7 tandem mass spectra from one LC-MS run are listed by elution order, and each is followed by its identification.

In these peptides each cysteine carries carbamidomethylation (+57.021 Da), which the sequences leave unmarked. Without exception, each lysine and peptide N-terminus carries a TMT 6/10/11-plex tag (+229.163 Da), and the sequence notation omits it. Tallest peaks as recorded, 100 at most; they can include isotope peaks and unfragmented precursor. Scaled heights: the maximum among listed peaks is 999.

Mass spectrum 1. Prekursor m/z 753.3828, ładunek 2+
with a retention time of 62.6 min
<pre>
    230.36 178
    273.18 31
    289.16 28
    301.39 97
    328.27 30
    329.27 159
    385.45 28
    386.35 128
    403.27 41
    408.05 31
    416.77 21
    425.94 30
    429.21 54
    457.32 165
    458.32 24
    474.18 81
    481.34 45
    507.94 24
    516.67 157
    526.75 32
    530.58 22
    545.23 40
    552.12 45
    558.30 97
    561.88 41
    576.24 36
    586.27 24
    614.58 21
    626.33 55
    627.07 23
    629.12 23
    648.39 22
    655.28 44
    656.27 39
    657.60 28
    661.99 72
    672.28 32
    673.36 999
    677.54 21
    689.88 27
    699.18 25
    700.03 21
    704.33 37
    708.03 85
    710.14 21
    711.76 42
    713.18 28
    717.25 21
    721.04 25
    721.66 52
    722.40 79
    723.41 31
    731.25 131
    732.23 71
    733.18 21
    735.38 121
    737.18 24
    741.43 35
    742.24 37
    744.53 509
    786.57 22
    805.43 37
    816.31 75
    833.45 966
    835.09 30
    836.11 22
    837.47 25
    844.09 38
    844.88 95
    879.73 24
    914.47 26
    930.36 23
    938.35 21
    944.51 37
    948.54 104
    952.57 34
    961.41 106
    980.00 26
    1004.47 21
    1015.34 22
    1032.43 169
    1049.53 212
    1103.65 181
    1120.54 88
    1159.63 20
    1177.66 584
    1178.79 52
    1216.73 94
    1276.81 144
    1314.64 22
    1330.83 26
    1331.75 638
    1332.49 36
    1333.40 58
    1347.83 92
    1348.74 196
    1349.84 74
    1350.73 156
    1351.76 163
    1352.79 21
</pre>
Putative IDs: {"VGATDCQAALDR": "99%"}
Precursor mass error: +0.2 ppm
Protein match: EamA family transporter (PAPYR_3150, A0ABQ8US32)
Assigned peaks: 403.27 is y3, 474.18 is y4, 545.23 is y5, 833.45 is y7, 948.54 is y8, 1049.53 is y9, 1120.54 is y10, 1177.66 is y11, 329.27 is b1, 386.35 is b2, 457.32 is b3, 558.30 is b4, 961.41 is b7, 1103.65 is b9, 1216.73 is b10, 1331.75 is b11, 273.18 is y2-NH3, 930.36 is y8-H2O, 1159.63 is y11-H2O, 944.51 is b7-NH3, 1314.64 is b11-NH3, 301.39 is a1, 673.36 is y6 or b5, 1032.43 is b8 or y9-NH3, 744.53 is precursor-H2O 2+, 458.32 is b3 13C, 1178.79 is y11 13C

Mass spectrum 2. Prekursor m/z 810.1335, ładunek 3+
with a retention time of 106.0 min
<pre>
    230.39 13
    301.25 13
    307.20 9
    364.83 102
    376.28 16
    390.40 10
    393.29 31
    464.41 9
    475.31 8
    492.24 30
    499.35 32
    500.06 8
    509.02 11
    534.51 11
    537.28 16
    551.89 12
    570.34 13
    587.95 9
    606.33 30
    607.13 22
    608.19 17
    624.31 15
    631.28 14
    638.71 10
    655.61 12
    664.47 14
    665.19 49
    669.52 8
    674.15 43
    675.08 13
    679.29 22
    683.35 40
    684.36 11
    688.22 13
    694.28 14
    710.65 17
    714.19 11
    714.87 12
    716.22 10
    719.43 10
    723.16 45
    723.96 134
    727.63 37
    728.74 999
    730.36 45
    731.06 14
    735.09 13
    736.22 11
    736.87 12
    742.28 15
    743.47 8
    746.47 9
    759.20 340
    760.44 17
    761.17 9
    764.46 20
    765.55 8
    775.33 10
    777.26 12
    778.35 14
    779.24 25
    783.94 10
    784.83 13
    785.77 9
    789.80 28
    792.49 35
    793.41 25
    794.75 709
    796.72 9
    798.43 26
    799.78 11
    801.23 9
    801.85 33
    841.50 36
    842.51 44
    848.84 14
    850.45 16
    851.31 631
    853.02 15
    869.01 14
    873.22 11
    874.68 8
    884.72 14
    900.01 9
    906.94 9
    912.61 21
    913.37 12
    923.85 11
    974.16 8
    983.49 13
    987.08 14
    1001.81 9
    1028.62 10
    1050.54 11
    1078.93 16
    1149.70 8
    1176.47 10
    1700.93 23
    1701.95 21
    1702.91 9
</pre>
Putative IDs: {"APTPSPPPAETAVAALPPGTK": "99%"}
Precursor mass error: +0.3 ppm
Protein match: Uncharacterized protein (PAPYR_6917, A0ABQ8UI28)
Assigned peaks: 364.83 is y5 2+, 841.50 is y6, 912.61 is y7, 492.24 is y8 2+, 499.35 is b3, 683.35 is b5, 674.15 is b12 2+, 759.20 is b14 2+, 794.75 is b15 2+, 1700.93 is b16, 851.31 is b16 2+, 684.36 is b5 13C, 1701.95 is b16 13C

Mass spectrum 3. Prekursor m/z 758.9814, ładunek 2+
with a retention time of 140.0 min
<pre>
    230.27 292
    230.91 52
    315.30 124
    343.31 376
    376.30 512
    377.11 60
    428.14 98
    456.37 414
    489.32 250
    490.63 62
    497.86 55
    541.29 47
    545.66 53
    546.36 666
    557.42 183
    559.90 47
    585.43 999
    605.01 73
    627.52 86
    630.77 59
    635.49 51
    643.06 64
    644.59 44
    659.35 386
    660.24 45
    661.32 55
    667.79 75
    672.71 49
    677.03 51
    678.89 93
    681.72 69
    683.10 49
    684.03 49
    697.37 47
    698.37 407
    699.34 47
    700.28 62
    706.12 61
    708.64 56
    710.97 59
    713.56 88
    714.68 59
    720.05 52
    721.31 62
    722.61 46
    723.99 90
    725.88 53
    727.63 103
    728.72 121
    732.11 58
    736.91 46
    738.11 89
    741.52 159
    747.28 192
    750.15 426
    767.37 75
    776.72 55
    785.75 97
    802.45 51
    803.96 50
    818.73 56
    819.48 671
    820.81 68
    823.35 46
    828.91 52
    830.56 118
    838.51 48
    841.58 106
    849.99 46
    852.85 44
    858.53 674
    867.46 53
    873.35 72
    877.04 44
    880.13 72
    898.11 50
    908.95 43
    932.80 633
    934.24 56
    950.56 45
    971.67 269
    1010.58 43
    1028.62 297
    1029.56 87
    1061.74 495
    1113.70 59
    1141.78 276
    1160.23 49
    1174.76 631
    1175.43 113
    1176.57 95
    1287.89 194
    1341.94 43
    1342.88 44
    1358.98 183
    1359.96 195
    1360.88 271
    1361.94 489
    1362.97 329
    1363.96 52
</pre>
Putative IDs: {"LLEICLGLK": "99%"}
Precursor mass error: +1.2 ppm
Protein match: peptidylprolyl isomerase (PAPYR_11920, A0ABQ8U2W1)
Assigned peaks: 376.30 is y1, 489.32 is y2, 546.36 is y3, 659.35 is y4, 819.48 is y5, 932.80 is y6, 1061.74 is y7, 1174.76 is y8, 343.31 is b1, 456.37 is b2, 585.43 is b3, 698.37 is b4, 858.53 is b5, 971.67 is b6, 1028.62 is b7, 1141.78 is b8, 802.45 is y5-NH3, 1010.58 is b7-H2O, 315.30 is a1, 557.42 is a3, 830.56 is a5, 1113.70 is a8, 750.15 is precursor-H2O 2+, 377.11 is y1 13C, 660.24 is y4 13C, 699.34 is b4 13C, 1029.56 is b7 13C

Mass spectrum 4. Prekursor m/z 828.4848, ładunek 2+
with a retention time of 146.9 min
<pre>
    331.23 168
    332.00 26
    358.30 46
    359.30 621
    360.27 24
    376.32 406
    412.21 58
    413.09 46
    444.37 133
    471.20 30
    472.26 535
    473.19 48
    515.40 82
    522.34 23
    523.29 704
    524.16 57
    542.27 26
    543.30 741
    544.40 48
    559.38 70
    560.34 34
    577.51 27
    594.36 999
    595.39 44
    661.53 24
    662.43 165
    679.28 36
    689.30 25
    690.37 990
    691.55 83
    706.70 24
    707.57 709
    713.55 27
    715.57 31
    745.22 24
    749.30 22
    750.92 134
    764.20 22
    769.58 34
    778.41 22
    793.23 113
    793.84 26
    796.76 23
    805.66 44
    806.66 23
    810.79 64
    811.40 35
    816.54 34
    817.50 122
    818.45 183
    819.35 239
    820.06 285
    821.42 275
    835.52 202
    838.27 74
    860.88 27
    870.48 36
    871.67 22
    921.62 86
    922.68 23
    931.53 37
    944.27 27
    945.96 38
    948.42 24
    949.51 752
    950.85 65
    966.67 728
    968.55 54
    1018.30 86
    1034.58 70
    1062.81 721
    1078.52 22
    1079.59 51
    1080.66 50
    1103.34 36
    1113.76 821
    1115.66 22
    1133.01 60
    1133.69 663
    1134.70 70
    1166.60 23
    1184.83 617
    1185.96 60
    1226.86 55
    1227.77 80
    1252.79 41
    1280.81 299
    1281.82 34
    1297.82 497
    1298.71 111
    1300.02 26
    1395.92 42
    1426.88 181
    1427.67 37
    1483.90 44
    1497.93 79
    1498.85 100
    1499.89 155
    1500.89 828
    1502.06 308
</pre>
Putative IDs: {"ELAFMQLAFK": "99%"}
Precursor mass error: +1.7 ppm
Protein match: 26S proteasome non-ATPase regulatory subunit 6 (PAPYR_412, A0ABQ8UVM7)
Assigned peaks: 376.32 is y1, 523.29 is y2, 594.36 is y3, 707.57 is y4, 835.52 is y5, 966.67 is y6, 1113.76 is y7, 1184.83 is y8, 1297.82 is y9, 359.30 is b1, 472.26 is b2, 543.30 is b3, 690.37 is b4, 821.42 is b5, 949.51 is b6, 1062.81 is b7, 1133.69 is b8, 1280.81 is b9, 358.30 is y1-H2O, 817.50 is y5-H2O, 818.45 is y5-NH3, 931.53 is b6-H2O, 1115.66 is b8-H2O, 331.23 is a1, 444.37 is a2, 515.40 is a3, 662.43 is a4, 921.62 is a6, 1252.79 is a9, 819.35 is precursor-H2O 2+, 360.27 is b1 13C, 473.19 is b2 13C, 524.16 is y2 13C, 544.40 is b3 13C, 595.39 is y3 13C, 691.55 is b4 13C, 1134.70 is b8 13C, 1185.96 is y8 13C, 1281.82 is b9 13C, 1298.71 is y9 13C

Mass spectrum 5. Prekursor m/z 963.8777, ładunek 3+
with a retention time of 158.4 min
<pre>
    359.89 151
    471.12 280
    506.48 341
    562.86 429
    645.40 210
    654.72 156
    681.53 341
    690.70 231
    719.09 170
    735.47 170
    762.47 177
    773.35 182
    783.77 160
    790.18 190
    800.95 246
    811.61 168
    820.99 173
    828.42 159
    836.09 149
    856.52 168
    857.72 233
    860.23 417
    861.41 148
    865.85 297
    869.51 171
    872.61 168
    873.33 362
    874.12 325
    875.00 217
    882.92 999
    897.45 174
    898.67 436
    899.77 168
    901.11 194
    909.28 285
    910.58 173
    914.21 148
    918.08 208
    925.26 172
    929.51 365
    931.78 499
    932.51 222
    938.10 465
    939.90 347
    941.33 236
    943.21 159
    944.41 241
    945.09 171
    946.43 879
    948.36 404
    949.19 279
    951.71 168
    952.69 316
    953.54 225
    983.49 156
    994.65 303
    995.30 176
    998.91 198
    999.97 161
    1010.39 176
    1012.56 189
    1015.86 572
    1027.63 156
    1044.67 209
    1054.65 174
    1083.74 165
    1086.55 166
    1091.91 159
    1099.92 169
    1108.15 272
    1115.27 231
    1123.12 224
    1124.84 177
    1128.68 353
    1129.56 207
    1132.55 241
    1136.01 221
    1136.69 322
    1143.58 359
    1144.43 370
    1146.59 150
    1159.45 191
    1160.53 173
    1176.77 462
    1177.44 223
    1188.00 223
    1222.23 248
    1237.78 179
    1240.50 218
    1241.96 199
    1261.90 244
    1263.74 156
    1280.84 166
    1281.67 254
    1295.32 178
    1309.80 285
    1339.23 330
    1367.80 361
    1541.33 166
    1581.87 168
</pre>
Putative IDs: {"AVAPLMQALLAAETHQAAATAITGALR": "99%"}
Precursor mass error: +0.1 ppm
Protein match: Uncharacterized protein (PAPYR_129, A0ABQ8V1F9)
Assigned peaks: 873.33 is y9, 944.41 is y10, 1015.86 is y11, 1143.58 is y12, 1581.87 is y16, 939.90 is y19 2+, 1295.32 is y26 2+, 681.53 is b5, 1124.84 is b9, 938.10 is b16 2+, 1044.67 is b19 2+, 856.52 is y9-NH3, 1237.78 is b10 or b23 2+, 1280.84 is y13 or a11

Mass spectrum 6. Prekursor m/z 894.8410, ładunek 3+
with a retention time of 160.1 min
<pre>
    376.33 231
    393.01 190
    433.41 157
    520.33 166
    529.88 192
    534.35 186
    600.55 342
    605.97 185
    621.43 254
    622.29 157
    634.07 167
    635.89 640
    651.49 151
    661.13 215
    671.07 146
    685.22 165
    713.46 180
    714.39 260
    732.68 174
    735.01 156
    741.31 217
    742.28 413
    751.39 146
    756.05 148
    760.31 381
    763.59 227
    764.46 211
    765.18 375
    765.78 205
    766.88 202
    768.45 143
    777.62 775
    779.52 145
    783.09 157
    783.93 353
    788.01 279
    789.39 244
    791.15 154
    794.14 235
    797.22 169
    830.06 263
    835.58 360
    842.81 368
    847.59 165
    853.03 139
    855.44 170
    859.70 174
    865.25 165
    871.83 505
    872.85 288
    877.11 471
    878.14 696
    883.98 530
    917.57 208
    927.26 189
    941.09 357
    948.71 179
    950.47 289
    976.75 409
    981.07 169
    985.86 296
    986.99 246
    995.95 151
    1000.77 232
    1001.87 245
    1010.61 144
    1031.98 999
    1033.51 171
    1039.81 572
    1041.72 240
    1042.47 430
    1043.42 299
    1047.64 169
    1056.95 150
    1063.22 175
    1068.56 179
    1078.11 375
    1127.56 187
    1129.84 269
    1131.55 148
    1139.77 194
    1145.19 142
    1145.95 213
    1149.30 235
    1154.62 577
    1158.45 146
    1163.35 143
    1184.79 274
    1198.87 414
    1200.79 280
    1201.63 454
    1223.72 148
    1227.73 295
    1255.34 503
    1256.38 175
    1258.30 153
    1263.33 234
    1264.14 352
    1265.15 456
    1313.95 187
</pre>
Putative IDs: {"YLDRPPLGEVLAEESALAVAALR": "99%"}
Precursor mass error: +2.1 ppm
Protein match: Ethanolamine ammonia-lyase heavy chain (PAPYR_5384, A0ABQ8UMZ9)
Assigned peaks: 600.55 is y6, 713.46 is y7, 871.83 is y9, 1000.77 is y10, 1129.84 is y11, 1200.79 is y12, 1313.95 is y13, 1031.98 is y20 2+, 1145.95 is y22 2+, 621.43 is b3, 635.89 is b9 2+, 742.28 is b11 2+, 950.47 is b15 2+, 985.86 is b16 2+, 1042.47 is b17 2+, 1127.56 is b19 2+, 777.62 is b4 or b12 2+, 872.85 is y9 13C

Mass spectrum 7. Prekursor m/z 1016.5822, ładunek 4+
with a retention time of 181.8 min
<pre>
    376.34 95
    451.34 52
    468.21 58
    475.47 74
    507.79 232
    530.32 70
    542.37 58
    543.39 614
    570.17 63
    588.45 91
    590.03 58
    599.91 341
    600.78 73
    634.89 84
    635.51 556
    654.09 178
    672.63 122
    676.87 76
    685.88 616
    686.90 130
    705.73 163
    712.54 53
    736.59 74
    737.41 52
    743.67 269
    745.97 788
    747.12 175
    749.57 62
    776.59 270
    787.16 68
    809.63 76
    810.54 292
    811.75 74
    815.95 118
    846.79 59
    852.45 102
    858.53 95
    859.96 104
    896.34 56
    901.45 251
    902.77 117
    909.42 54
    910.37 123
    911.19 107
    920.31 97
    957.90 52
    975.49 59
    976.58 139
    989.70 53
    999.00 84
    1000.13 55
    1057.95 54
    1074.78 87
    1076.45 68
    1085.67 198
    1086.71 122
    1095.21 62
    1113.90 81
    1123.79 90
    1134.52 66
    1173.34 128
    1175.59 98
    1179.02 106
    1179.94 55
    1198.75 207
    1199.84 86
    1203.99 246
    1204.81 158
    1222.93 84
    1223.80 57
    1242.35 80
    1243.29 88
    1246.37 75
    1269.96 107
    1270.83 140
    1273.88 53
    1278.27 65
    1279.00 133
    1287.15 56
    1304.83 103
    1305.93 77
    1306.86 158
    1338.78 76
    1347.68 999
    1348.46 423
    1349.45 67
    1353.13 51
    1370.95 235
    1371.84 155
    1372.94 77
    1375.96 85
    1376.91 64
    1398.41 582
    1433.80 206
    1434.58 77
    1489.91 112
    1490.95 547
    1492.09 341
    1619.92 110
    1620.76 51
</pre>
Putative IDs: {"DAATVVDLAIATPLQEPVVLVVEPSPYTQTQIVK": "90%"}
Precursor mass error: +2.1 ppm
Protein match: Adenylate kinase 7 (PAPYR_3531, A0ABQ8UMS1)
Assigned peaks: 376.34 is y1, 475.47 is y2, 588.45 is y3, 1306.86 is y9, 654.09 is y9 2+, 1490.95 is y11, 745.97 is y11 2+, 1619.92 is y12, 810.54 is y12 2+, 1113.90 is y18 2+, 1242.35 is y20 2+, 1347.68 is y22 2+, 1433.80 is y24 2+, 1489.91 is y25 2+, 901.45 is b7, 1085.67 is b9, 543.39 is b9 2+, 1198.75 is b10, 599.91 is b10 2+, 635.51 is b11 2+, 685.88 is b12 2+, 1123.79 is b20 2+, 1173.34 is b21 2+, 1222.93 is b22 2+, 1278.27 is b23-H2O 2+, 1086.71 is b9 13C, 1199.84 is b10 13C, 1492.09 is y11 13C, 1620.76 is y12 13C

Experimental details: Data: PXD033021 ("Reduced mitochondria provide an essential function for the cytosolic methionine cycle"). The origin of the sample is Paratrimastix pyriformis. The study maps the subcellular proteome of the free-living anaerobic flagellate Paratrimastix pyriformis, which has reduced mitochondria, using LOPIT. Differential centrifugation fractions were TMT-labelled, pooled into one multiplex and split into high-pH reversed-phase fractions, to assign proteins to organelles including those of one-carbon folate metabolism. Sample details: material: cells; tmt channels: differential centrifugation subcellular fractions (LOPIT). Digestion protease: trypsin. The spectra come from Orbitrap Fusion, and fragmentation was by CID. Low-resolution MS/MS; allow 0.5 m/z on fragment masses.